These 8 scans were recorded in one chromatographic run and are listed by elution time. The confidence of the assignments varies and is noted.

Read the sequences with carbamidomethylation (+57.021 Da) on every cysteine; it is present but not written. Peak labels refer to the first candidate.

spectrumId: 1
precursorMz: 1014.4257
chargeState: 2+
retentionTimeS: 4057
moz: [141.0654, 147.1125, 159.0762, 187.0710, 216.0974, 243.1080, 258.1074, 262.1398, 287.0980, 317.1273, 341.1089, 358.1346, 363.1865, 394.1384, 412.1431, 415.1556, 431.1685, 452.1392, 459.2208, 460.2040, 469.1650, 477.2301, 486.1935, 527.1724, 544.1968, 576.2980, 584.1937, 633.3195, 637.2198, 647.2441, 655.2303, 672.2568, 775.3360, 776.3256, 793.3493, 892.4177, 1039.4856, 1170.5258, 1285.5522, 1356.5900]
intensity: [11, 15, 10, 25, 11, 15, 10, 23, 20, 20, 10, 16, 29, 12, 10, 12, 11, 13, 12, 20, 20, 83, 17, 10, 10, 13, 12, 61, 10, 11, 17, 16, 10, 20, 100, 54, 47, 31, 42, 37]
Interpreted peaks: y1 at 147.1125; y2 at 262.1398; y3 at 363.1865; y4 at 477.2301; y5 at 576.2980; y6 at 633.3195; y7 at 793.3493; y8 at 892.4177; y9 at 1039.4856; y10 at 1170.5258; y11 at 1285.5522; y12 at 1356.5900; b2 at 187.0710; b3 at 258.1074; b6 at 544.1968; b7 at 672.2568; y4-H2O at 459.2208; y4-NH3 at 460.2040; y7-H2O at 775.3360; y7-NH3 at 776.3256; b5-H2O at 412.1431; b6-NH3 at 527.1724; b7-NH3 at 655.2303; a2 at 159.0762; int NT at 216.0974; int NQ at 243.1080; int N[+0.9840]GN at 287.0980; int VCG at 317.1273; int AN[+0.9840]GN at 358.1346; int N[+0.9840]GNQ at 415.1556; int CGVN at 431.1685
Assignment: ADAN[+0.9840]GNQADMFVCGVNTDK
Reliability: highly likely, 95%
PTMs: deamidation on N4
Monoisotopic mass: 2026.8361 Da
Measured neutral mass: 2026.837 Da

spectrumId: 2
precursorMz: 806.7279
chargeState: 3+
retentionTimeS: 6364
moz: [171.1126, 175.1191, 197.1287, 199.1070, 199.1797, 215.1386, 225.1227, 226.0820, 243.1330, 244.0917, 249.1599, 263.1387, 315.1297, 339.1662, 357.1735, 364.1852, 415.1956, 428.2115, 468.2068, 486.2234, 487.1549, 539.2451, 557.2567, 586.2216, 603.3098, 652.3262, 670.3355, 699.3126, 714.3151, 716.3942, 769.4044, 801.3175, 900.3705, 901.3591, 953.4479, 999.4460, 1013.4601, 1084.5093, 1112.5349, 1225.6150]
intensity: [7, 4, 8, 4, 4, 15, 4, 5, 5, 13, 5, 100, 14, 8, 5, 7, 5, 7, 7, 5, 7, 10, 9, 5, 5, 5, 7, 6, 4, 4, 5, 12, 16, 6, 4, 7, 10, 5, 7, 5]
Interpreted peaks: y2 at 263.1387; y3 at 364.1852; b2 at 243.1330; b3 at 357.1735; b4 at 486.2234; b5 at 557.2567; b6 at 670.3355; b7 at 769.4044; b2-H2O at 225.1227; b3-H2O at 339.1662; b4-H2O at 468.2068; b5-H2O at 539.2451; b6-H2O at 652.3262; a2 at 215.1386; int VA at 171.1126; int TP at 199.1070; int NE-H2O at 226.0820; int NE at 244.0917; int NEA at 315.1297; int INEA at 428.2115; int PNCD at 487.1549; int PNCDVI at 699.3126
Assignment: EINEALVADKPNCDVIICTPF
Reliability: highly likely, 90%
PTMs: only the fixed ones
Monoisotopic mass: 2417.1607 Da
Measured neutral mass: 2417.162 Da

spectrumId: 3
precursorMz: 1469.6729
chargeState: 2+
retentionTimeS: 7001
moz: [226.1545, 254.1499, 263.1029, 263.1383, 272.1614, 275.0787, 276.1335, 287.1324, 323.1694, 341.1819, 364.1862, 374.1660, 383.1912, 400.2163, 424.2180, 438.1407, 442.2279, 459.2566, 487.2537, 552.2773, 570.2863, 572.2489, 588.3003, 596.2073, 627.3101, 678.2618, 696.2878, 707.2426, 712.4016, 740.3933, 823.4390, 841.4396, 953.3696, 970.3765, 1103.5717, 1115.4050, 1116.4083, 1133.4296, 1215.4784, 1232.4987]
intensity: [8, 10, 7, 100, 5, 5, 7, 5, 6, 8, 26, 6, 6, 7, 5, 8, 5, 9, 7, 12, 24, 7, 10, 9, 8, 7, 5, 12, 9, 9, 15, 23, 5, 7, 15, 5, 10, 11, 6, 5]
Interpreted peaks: y2 at 263.1383; y3 at 364.1862; y11 at 1103.5717; b2 at 263.1029; b6 at 696.2878; b8 at 970.3765; b9 at 1133.4296; b10 at 1232.4987; y4-H2O at 459.2566; b9-H2O at 1115.4050; b9-NH3 at 1116.4083; b10-NH3 at 1215.4784; int PGV at 254.1499; int GLT at 272.1614; int CN at 275.0787; int FQ at 276.1335; int QGT at 287.1324; int PGVS at 341.1819; int STQG at 374.1660; int TQGL at 400.2163; int CNY at 438.1407; int PGVST at 442.2279; int PGVSTQ at 570.2863
Assignment: FDFQGTCNYVLATTGCPGVSTQGLTPF
Reliability: highly likely, 90%
PTMs: only the fixed ones
Monoisotopic mass: 2937.3313 Da
Measured neutral mass: 2937.331 Da

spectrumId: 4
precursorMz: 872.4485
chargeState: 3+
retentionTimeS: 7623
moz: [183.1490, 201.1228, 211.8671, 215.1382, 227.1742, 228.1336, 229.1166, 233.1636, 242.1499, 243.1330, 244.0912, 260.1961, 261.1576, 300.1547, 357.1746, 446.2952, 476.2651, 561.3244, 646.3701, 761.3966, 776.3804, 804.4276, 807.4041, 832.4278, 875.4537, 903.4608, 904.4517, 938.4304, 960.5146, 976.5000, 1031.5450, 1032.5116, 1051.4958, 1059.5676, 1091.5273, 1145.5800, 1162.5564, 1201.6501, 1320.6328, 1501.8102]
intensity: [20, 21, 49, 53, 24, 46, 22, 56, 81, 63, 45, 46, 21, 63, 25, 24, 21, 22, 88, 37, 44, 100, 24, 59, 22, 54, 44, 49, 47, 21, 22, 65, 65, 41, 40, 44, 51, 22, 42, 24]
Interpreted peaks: y2 at 260.1961; y4 at 446.2952; y5 at 561.3244; y7 at 804.4276; b2 at 261.1576; b8 at 938.4304; b9 at 1051.4958; y4-NH3²⁺ at 215.1382; a2 at 233.1636; int IQD at 357.1746
Assignment: FIQDGVDYLLLSAADTSGWDSVLK with an M+2 precursor
Reliability: highly likely, 90%
PTMs: none
Monoisotopic mass: 2612.3010 Da
Measured neutral mass: 2614.324 Da (M+2 peak)

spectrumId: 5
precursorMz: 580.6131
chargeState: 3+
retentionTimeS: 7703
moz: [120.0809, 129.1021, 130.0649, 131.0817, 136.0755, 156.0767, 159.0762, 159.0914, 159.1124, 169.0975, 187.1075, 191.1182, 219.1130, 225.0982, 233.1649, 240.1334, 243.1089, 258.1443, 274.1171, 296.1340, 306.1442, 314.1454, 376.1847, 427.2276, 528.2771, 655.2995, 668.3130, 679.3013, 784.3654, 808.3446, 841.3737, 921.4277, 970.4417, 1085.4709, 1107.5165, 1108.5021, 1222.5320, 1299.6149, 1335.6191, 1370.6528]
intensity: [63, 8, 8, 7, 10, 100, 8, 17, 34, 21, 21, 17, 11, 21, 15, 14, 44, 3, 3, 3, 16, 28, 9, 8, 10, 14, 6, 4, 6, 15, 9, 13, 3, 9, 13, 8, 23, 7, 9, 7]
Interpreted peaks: y1 at 156.0767; y2 at 243.1089; y3 at 314.1454; y4 at 427.2276; y5 at 528.2771; y6 at 679.3013; y7 at 808.3446; y8 at 921.4277; y9 at 1107.5165; y10 at 1222.5320; y11 at 1335.6191; y11²⁺ at 668.3130; b2 at 187.1075; b3 at 258.1443; y2-H2O at 225.0982; y3-H2O at 296.1340; b2-H2O at 169.0975; b3-H2O at 240.1334; a2 at 159.1124; int SA-CO at 131.0817; int SA at 159.0762; int AF-CO at 191.1182; int AF at 219.1130; int SAF at 306.1442; int FID at 376.1847; F immonium at 120.0809; W immonium at 159.0914
Assignment: VSAFIDWIEETIASH with a sodium ion in place of a proton (+21.982 Da) (unlocalised)
Reliability: highly likely, 90%
Measured neutral mass: 1738.817 Da

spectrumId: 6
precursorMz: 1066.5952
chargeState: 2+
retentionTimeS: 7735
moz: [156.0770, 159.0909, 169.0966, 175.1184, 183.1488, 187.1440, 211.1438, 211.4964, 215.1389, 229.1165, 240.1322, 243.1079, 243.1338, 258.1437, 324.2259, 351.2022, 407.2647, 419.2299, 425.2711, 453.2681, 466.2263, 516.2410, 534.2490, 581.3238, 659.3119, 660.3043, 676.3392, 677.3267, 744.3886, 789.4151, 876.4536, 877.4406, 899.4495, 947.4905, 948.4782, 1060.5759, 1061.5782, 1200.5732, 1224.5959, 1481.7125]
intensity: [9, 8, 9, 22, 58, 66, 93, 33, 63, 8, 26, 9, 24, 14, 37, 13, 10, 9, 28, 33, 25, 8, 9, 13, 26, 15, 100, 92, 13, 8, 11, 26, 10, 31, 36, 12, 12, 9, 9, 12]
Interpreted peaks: y3 at 351.2022; y6 at 676.3392; y7 at 789.4151; y8 at 876.4536; y9 at 947.4905; y10 at 1060.5759; b2 at 215.1389; b4 at 425.2711; y6-NH3 at 659.3119; b4-H2O at 407.2647; a2 at 187.1440; int LLP at 324.2259; int PLIE at 453.2681; int PLIEQ at 581.3238; int PLIEQY at 744.3886; y10 iso1 at 1061.5782
Assignment: TLLPLIEQYIASLPNNGFK with an M+1 precursor
Reliability: highly likely, 90%
PTMs: none
Monoisotopic mass: 2130.1725 Da
Measured neutral mass: 2131.176 Da (M+1 peak)

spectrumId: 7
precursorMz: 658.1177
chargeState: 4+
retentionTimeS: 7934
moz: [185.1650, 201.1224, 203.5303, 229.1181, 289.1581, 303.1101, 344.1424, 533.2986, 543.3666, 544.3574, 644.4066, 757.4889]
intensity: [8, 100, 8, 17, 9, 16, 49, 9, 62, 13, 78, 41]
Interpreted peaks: y5 at 543.3666; y6 at 644.4066; y7 at 757.4889; b2 at 229.1181; b3 at 344.1424; a2 at 201.1224
Assignment: DLDLSTVADEAKPYVAAILTGVVIR
Reliability: about even, 60%
Measured neutral mass: 2628.442 Da

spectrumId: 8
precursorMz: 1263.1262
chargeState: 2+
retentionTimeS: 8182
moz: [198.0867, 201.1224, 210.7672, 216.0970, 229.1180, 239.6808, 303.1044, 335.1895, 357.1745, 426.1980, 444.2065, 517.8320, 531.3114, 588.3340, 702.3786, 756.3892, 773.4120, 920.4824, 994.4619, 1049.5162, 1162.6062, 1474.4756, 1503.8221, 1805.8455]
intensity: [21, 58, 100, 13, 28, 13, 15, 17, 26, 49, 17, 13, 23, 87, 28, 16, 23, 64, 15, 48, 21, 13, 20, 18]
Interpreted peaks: y3 at 335.1895; y5 at 531.3114; y6 at 588.3340; y7 at 702.3786; y8 at 773.4120; y9 at 920.4824; y10 at 1049.5162; y11 at 1162.6062; y14 at 1503.8221; b2 at 229.1180; b3 at 357.1745; b4 at 444.2065; y8-NH3 at 756.3892; b4-H2O at 426.1980; b16-NH3 at 1805.8455; a2 at 201.1224; int QS-H2O at 198.0867; int QS at 216.0970
Assignment: DLQSYIDDALDLIEFANGPVTSK with an M+1 precursor
Reliability: almost certain, 99%
PTMs: none
Monoisotopic mass: 2523.2381 Da
Measured neutral mass: 2524.238 Da (M+1 peak)

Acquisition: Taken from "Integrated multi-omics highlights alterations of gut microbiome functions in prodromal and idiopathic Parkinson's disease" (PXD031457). Recorded for this sample: organism: human gut metagenome; material: feces. The protein sample was treated with trypsin for digestion. What were the spectra measured on? Q Exactive HF.